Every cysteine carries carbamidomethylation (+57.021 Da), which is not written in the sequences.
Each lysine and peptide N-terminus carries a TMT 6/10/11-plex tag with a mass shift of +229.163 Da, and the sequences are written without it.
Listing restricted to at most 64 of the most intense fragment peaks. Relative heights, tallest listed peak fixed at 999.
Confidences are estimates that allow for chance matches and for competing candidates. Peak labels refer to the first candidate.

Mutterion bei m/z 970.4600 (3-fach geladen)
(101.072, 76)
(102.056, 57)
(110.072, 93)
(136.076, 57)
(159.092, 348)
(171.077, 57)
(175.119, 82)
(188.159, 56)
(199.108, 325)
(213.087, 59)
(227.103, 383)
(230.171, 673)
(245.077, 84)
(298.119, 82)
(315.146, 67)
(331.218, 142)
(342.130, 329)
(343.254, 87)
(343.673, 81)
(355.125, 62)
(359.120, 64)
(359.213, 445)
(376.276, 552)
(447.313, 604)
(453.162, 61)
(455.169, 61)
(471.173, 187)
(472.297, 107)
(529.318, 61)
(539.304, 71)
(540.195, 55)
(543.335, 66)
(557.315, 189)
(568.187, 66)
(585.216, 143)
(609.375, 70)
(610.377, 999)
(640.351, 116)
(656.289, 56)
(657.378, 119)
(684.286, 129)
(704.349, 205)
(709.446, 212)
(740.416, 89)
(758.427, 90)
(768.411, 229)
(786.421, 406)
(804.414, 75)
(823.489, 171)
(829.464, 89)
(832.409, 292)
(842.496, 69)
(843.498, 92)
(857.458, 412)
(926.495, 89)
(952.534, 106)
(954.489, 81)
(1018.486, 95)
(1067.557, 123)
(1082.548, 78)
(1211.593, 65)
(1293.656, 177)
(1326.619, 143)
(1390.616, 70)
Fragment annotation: y1 = 376.276 | y2 = 447.313 | y3 = 610.377 | y4 = 709.446 | y5 = 823.489 | y6 = 952.534 | y7 = 1067.557 | y9 = 1293.656 | b1 = 359.213 | b3 = 557.315 | b4 = 704.349 | b5 = 832.409 | b6 = 1018.486 | b9 = 1390.616 | b3-H2O = 539.304 | b4-CH4SO = 640.351 | b5-CH4SO = 768.411 | b6-CH4SO = 954.489 | b7-CH4SO = 1082.548 | b8-CH4SO = 1211.593 | b9-CH4SO = 1326.619 | a1 = 331.218 | a3 = 529.318 | a5 = 804.414 | PT internal = 199.108 | DP internal = 213.087 | PE internal = 227.103 | ED internal = 245.077 | QW internal = 315.146 | EDP internal = 342.130 | DEN internal = 359.120 | EDPE internal = 471.173 | PEDEN internal = 585.216 | PEDENV internal = 684.286 | imm(Q) = 101.072 | imm(E) = 102.056 | imm(Y) = 136.076 | imm(W) = 159.092 | cleaved tag = 230.171
Interpretation: EPTM(+15.99)QWQEDPEPEDENVYAK - confident
Modified residues: oxidation on M4 | Monoisotopic mass: 2908.3479 Da | Intensity explained: 76% | Source protein: NADH dehydrogenase [ubiquinone] 1 beta subcomplex subunit 11, mitochondrial (Ndufb11, O09111) | Residues: 48-67 | Residues the ladder does not order: P2-T3, Q7-D9, P10-E11, P12-E13

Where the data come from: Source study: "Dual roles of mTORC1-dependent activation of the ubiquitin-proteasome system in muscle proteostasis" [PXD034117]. The sample was sourced from Mus musculus. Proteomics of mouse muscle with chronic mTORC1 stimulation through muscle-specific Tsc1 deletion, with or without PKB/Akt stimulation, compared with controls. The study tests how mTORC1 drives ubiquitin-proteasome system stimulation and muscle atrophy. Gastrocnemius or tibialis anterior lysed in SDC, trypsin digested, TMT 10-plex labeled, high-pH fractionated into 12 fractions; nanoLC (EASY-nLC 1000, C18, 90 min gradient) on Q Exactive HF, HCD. Recorded for this sample: material: skeletal muscle. Protein cleavage by trypsin. Recorded on Q Exactive HF.